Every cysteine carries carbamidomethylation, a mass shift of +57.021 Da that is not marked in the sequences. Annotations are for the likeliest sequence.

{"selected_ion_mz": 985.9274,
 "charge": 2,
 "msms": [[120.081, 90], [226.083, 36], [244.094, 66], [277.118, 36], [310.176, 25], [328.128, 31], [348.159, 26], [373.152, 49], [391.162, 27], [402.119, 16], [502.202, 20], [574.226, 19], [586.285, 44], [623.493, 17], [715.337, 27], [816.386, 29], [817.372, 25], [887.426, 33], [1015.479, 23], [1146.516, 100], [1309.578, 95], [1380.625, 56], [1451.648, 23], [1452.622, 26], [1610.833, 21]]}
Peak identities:
120.081  F immonium
226.083  b2-H2O
244.094  b2
277.118  int(FE)
310.176  y2
348.159  int(FEA)
373.152  b3-H2O
391.162  b3
502.202  b4-H2O
574.226  b5-NH3
586.285  y4
715.337  y5
816.386  y6
887.426  y7
1015.479  y8
1146.516  y9
1309.578  y10
1380.625  y11
1451.648  y12
Plausible peptides:
1. ENFEAAYMQATEEFYK (prob. 0.99)
Modifications: none
Chemical formula: C89H123N19O30S
Calculated mass: 1969.8404 Da
Precursor mass error: -0.1 ppm
Cleavages seen: 12 of 15
Measured neutral mass: 1969.840 Da

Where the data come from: The study's record names Spodoptera frugiperda and Trichoplusia ni. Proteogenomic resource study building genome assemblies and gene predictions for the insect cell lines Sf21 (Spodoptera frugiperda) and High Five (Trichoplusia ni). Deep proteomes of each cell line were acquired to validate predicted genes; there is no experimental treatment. Conditions of this sample: strain: High Five; material: cells; extract: tryptic peptides, high pH reversed-phase prefractionated; method: MaxQuant Andromeda peak list, HCD FTMS. Protease for the digest: trypsin. Peaks come from MaxQuant's processed lists, in which most multiply charged fragments are given as 1+.